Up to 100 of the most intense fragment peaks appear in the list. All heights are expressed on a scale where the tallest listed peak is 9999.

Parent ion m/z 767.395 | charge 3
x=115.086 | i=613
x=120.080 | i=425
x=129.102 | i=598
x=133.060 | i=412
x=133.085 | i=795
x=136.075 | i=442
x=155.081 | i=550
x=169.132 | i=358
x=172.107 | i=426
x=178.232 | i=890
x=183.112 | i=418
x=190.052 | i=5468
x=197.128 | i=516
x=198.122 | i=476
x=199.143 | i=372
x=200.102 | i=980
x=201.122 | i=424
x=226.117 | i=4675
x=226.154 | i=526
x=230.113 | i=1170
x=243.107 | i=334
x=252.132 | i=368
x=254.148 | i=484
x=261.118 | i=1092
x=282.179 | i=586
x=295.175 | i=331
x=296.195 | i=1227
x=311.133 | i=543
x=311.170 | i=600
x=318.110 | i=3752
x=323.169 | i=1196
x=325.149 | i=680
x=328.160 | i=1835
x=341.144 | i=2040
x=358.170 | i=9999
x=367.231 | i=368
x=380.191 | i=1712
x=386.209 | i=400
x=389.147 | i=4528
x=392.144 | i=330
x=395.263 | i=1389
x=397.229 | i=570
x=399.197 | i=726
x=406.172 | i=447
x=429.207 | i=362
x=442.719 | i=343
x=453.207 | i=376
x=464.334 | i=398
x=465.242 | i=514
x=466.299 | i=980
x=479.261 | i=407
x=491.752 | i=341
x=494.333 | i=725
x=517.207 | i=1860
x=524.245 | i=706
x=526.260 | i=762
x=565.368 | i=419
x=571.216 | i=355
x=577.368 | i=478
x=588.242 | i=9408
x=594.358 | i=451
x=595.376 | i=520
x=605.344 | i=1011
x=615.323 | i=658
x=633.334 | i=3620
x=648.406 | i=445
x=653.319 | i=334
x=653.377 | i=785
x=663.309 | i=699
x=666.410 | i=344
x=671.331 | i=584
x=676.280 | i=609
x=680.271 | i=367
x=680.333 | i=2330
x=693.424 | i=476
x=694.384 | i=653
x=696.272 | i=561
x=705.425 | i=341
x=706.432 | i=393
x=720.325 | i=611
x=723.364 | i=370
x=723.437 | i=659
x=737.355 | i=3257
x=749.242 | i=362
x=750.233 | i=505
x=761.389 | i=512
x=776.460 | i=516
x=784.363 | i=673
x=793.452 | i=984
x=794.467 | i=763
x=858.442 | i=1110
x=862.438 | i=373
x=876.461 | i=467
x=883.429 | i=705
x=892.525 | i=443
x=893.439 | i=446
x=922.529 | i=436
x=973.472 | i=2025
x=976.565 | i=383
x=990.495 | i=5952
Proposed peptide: [Acetyl]-M[Oxidation]QAQAPVVVVTQPGVGPGPAPQN [0.99]
PTMs: acetylation on the N-terminus and oxidation on M1 | Molecular formula: C100H162N28O32S | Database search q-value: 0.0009 | Species: Homo sapiens | Neutral mass: 2299.163 Da | Order not shown by the fragments: P6-V7, V9-Q12, G14-V15, P17-G18
Fragment assignments: y1 at 133.060, int PG at 155.081, int PV-CO at 169.132, int QA-CO at 172.107, int VT-H2O at 183.112, b1 at 190.052, int PV at 197.128, int QP-CO at 198.122, int VV at 199.143, int QA at 200.102, int VT at 201.122, int QP at 226.117, int TQ at 230.113, y2-H2O at 243.107, int PGP at 252.132, int PGV at 254.148, y2 at 261.118, int PVV at 296.195, int PGVG at 311.170, b2 at 318.110, int PGPA at 323.169, b3-CH4SO at 325.149, int QAQ at 328.160, y3-NH3 at 341.144, y3 at 358.170, int APVV at 367.231, b3 at 389.147, int PVVV at 395.263, int QAQA at 399.197, y4 at 429.207, b4-CH4SO at 453.207, int PGVGPG at 465.242, int PVVVV at 494.333, b4 at 517.207, b5-CH4SO at 524.245, y5 at 526.260, b5-NH3 at 571.216, b5 at 588.242, int PVVVVT at 595.376, y7-NH3 at 663.309, y7 at 680.333, y8-NH3 at 720.325, y8 at 737.355, parent-H2O(3+) at 761.389, b7 at 784.363, b8 at 883.429, y10 at 893.439, y11-NH3 at 973.472, y11 at 990.495

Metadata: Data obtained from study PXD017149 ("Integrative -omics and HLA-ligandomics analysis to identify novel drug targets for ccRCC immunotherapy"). Taxonomy: Homo sapiens. Protease digestion: not performed. Instrument: LTQ Orbitrap; fragmentation: HCD.